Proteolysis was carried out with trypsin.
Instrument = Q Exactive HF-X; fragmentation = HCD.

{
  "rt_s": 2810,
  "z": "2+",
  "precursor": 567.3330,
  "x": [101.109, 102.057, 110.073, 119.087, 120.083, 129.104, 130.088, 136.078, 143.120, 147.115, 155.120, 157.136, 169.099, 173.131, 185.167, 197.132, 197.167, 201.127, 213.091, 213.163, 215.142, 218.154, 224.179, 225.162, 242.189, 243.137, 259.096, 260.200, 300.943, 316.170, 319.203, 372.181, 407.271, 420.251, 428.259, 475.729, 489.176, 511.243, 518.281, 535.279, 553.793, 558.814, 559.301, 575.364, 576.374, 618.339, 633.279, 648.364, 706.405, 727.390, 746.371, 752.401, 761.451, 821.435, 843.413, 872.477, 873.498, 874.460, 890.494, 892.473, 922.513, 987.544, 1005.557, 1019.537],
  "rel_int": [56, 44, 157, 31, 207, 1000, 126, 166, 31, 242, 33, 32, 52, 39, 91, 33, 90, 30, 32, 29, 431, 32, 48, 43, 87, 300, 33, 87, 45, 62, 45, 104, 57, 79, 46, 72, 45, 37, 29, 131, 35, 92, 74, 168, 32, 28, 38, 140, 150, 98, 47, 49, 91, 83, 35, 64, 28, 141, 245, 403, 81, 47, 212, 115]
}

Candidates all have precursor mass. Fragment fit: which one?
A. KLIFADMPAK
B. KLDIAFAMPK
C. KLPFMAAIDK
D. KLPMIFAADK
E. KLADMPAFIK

Answer: E

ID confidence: almost certain, 99%
Fragment assignments: a1 (101.109), imm(F) (120.083), y1-18 (129.104), y1-17 (130.088), y1 (147.115), b2-18 (224.179), b2-17 (225.162), b2 (242.189), y2 (260.200), int(PAF) (316.170), y3 (407.271), b4 (428.259), precursor-17^2 (558.814), b5 (559.301), y5 (575.364), y6 (706.405), b7 (727.390), y7 (821.435), b8 (874.460), y8 (892.473), b9 (987.544), y9 (1005.557)